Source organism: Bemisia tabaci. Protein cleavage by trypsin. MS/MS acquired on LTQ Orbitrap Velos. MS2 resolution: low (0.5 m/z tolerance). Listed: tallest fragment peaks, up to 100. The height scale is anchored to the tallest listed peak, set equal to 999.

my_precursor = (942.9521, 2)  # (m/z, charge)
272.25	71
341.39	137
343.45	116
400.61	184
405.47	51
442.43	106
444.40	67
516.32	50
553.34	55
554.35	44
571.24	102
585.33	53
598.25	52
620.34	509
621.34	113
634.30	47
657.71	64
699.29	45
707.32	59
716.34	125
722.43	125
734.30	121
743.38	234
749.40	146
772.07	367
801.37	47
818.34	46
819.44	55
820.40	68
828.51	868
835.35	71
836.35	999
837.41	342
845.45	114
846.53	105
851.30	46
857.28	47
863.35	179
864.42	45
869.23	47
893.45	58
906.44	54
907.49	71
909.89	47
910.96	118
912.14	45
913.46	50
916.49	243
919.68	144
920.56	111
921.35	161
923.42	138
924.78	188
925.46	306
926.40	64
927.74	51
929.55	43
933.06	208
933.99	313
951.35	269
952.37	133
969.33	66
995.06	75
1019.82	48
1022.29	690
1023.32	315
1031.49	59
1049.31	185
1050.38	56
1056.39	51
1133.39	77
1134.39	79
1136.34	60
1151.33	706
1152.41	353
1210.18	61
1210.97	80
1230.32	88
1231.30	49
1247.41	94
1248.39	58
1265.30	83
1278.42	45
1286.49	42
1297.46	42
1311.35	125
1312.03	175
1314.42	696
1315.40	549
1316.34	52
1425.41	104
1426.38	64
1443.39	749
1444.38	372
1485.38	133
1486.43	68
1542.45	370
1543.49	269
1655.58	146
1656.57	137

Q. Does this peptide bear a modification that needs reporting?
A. No modifications to list.

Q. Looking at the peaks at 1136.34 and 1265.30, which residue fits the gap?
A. The gap equals 128.96 and corresponds to glutamate (E), which has a residue mass of 129.04.

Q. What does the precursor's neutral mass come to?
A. The neutral mass is 1883.890 Da, from (m/z − 1.00728) × 2.

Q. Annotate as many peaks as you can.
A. 836.35 y7+, 828.51 y14++, 1443.39 y12+, 1151.33 y10+, 1314.42 y11+, 1022.29 y9+, 1315.40 y11+ isotope, 620.34 y5+, 1444.38 y12+ isotope, 1542.45 y13+, 772.07 y13++, 1152.41 y10+ isotope, 837.41 y7+ isotope, 1023.32 y9+ isotope, 933.99 parent-H2O++, 1543.49 y13+ isotope, 951.35 y8+, 1049.31 b9+, 863.35 b7+, 749.40 y6+, 1655.58 y14+, 1656.57 y14+ isotope, 952.37 y8+ isotope, 1485.38 b13+, 722.43 y12++, 716.34 b6-H2O+, 734.30 b6+, 621.34 y5+ isotope, 1425.41 y12-H2O+, 571.24 b5+, 1247.41 b11-H2O+, 1265.30 b11+, 1134.39 y10-NH3+, 1133.39 y10-H2O+, 835.35 a7+, 1486.43 b13+ isotope, 657.71 y11++, 1136.34 b10+, 1031.49 b9-H2O+, 1050.38 b9+ isotope, 553.34 b5-H2O+, 818.34 y7-H2O+, 864.42 b7+ isotope, 1297.46 y11-NH3+

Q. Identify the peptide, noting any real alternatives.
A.
#1 TQIVEYEADSEGYKPR, 0.99

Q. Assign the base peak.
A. It is y7+ at m/z 836.35: the last 7 residues (SEGYKPR), charge 1+.

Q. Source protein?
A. Pro-resilin (BEMITA_LOCUS8667, A0A9P0AE97), residues 283 to 298.

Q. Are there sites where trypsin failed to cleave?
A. None.